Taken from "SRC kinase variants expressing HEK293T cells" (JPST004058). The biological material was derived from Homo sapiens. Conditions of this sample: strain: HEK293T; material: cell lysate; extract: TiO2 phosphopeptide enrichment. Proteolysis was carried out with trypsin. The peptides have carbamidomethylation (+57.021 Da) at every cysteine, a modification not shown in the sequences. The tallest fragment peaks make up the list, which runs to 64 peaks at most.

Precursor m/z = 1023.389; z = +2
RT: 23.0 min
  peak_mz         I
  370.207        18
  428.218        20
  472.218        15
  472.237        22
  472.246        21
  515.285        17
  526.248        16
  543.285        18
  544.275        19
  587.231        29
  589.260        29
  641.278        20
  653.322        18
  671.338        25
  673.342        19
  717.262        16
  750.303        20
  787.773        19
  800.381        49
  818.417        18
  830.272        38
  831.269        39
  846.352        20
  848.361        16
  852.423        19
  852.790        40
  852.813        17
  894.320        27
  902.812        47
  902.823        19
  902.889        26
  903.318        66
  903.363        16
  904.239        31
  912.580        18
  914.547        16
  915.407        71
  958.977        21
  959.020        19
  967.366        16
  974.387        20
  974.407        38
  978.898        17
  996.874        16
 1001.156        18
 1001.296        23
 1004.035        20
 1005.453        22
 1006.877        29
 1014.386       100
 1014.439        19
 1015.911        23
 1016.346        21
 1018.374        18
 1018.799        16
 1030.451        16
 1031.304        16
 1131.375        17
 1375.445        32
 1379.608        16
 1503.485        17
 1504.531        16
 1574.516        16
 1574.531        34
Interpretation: LQTEAQEDDWY[Phospho]DCHR - 99%
Modified residues: phosphorylation on Y11; Calculated mass: 2044.7622 Da; Explained intensity: 50%; Bonds covered: 10 of 14; Protein's organism: Homo sapiens
Peaks accounted for: 472.218 y_3; 472.237 b_4; 515.285 a_5; 526.248 b_5-NH3; 543.285 b_5; 587.231 y_4; 653.322 b_6-H2O; 671.338 b_6; 787.773 y_11^2; 800.381 b_7; 830.272 y_5; 831.269 y_5 isotope; 894.320 y_13-NH3^2; 902.812 y_13^2; 903.318 y_13^2 isotope; 915.407 b_8; 974.407 precursor-H3PO4^2; 1014.386 precursor-H2O^2; 1016.346 y_6; 1030.451 b_9; 1131.375 y_7; 1375.445 y_9; 1503.485 y_10; 1574.531 y_11